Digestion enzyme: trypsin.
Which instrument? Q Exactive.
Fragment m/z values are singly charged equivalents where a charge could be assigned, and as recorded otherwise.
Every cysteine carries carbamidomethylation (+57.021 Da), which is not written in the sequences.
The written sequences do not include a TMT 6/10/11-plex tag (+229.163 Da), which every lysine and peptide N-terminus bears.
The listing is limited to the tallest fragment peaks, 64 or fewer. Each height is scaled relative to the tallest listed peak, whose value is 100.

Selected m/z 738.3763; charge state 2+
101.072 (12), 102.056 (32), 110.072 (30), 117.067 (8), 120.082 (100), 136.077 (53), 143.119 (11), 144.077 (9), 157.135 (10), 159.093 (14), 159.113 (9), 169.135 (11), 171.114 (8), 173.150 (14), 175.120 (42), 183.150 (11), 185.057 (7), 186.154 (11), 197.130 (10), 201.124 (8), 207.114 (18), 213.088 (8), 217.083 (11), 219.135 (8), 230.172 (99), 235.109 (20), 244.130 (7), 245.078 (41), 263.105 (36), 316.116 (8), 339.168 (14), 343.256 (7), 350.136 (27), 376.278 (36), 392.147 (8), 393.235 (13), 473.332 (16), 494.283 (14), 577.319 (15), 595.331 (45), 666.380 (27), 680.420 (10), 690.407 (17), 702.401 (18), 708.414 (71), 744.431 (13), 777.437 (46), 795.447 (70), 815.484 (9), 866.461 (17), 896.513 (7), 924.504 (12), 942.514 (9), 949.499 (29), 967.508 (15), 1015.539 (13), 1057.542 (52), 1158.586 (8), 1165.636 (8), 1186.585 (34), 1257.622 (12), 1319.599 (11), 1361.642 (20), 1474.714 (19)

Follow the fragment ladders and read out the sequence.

Charge 2+ and m/z 738.3763 put the neutral mass of the precursor at 1474.738 Da.

b ladder (N-terminus first), start = proton (1.007):
b1 393.235: +392.228 = Y with the terminal +229.16
b2 494.283: +101.048 = T
b3 595.331: +101.048 = T
b4 708.414: +113.083 = L/I
b5 795.447: +87.033 = S
b6 942.514: +147.067 = F
b7 1057.542: +115.028 = D
b8 1186.585: +129.043 = E
b9 1257.622: +71.037 = A
Gap between the last b ion and the whole peptide (MH+, less water): 200.11 = maybe L/I + S, or T + V; order not shown

Result: YTTLSFDEA<gap 200.11>, incomplete where a mass is shown. L = Leu or Ile.

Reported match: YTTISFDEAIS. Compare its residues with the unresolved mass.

IS accounts for the 200.11 gap (calc. 200.116).
Peptide mass: 1474.739 Da (calculated).

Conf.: near certain, 99%
Ions assigned: imm E = 102.056, imm F = 120.082, imm Y = 136.077, y2-H2O = 201.124, internal SF-CO = 207.114, internal DE-CO = 217.083, y2 = 219.135, tag ion = 230.172, internal SF = 235.109, internal DE = 245.078, internal FD = 263.105, internal DEA = 316.116, internal SFD = 350.136, internal FDE = 392.147, b1 = 393.235, b2 = 494.283, b3-H2O = 577.319, b3 = 595.331, a4 = 680.420, b4-H2O = 690.407, b4 = 708.414, b5-H2O = 777.437, b5 = 795.447, b6-H2O = 924.504, b6 = 942.514, b7 = 1057.542, a8 = 1158.586, b8 = 1186.585, b9 = 1257.622